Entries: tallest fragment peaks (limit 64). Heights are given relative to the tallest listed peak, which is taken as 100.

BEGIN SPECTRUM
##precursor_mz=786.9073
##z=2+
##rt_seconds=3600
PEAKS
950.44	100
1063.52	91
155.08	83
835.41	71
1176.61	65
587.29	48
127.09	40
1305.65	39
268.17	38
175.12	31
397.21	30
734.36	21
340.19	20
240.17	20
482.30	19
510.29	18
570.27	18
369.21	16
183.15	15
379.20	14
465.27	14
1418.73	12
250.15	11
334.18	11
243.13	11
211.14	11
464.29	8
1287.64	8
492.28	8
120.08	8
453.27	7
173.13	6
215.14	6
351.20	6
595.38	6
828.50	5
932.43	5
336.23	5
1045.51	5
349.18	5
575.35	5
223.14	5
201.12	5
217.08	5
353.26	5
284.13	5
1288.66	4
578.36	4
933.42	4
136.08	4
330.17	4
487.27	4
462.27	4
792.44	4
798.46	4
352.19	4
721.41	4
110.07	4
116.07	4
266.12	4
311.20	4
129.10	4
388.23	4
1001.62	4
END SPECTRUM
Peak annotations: 175.12 y1 +R, 587.29 y4 +PWE, 734.36 y5 +F, 835.41 y6 +T, 950.44 y7 +D, 1063.52 y8 +I, 1176.61 y9 +L, 1305.65 y10 +E, 1418.73 y11 +L, 155.08 b2 +GP, 268.17 b3 +L, 397.21 b4 +E, 510.29 b5 +L, 570.27 y4-NH3, 932.43 y7-H2O, 1045.51 y8-H2O, 1287.64 y10-H2O, 250.15 b3-H2O, 379.20 b4-H2O, 492.28 b5-H2O, 127.09 a2, 240.17 a3, 369.21 a4, 482.30 a5, 183.15 PL-CO internal, 211.14 PL internal, 215.14 LE-CO internal, 217.08 DT internal, 243.13 LE internal, 330.17 IDT internal, 340.19 PLE internal, 453.27 PLEL internal, 120.08 immonium F
Suggested sequence: GPLELIDTFPWER (prob. 99%)
Theoretical neutral mass: 1571.7984 Da | Matched intensity: 85% | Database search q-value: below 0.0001 | Taxon: Frankia alni | Precursor neutral mass: 1571.800 Da | Order taken from the database: G1-P2, P10-E12

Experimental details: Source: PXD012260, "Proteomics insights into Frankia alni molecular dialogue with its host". The biological material was derived from Frankia alni ACN14a. Recorded for this sample: strain: ACN14a. Digestion: trypsin. Acquisition instrument: Q Exactive.